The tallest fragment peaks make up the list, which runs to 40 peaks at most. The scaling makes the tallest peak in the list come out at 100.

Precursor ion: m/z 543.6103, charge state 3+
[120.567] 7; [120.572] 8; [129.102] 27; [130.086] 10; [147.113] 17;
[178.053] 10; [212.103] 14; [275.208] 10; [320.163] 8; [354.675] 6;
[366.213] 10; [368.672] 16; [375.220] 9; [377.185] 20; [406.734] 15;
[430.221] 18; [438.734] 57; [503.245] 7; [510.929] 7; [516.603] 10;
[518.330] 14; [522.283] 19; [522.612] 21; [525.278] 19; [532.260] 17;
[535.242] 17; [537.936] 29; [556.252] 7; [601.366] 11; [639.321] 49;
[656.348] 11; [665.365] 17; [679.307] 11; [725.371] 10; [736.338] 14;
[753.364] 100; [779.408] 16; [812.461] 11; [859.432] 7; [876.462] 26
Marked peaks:
| m/z | ion |
|---|---|
| 147.11 | y1 +K |
| 275.21 | y2 +K |
| 518.33 | y5 +SGV |
| 665.37 | y6 +M[Oxidation] |
| 779.41 | y7 +N |
| 876.46 | y8 +P |
| 438.73 | y8^2 |
| 525.28 | b4 |
| 639.32 | b5 +N |
| 320.16 | b5^2 |
| 753.36 | b6 +N |
| 377.19 | b6^2 |
| 556.25 | b9^2 +PNM[Oxidation] |
| 129.10 | y1-H2O |
| 130.09 | y1-NH3 |
| 601.37 | y6-CH4SO |
| 812.46 | y8-CH4SO |
| 859.43 | y8-NH3 |
| 406.73 | y8-CH4SO^2 |
| 430.22 | y8-NH3^2 |
| 736.34 | b6-NH3 |
| 368.67 | b6-NH3^2 |
| 725.37 | a6 |
| 537.94 | p-NH3^3 |
| 212.10 | int. NP |
Suggested sequence: [Delta:H(2)C(2)]-IRNDNNPNM[Oxidation]SGVKK (confidence 80%)
Neutral mass: 1627.809 Da

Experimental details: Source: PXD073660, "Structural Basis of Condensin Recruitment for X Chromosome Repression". Sample from Caenorhabditis elegans. Experimental condition: treatment: BS3 cross-linking; dose: 0.5 mM BS3; extract: in-gel trypsin digest of cross-linked bands. enzyme=trypsin. Mass spectrometer: Orbitrap Ascend.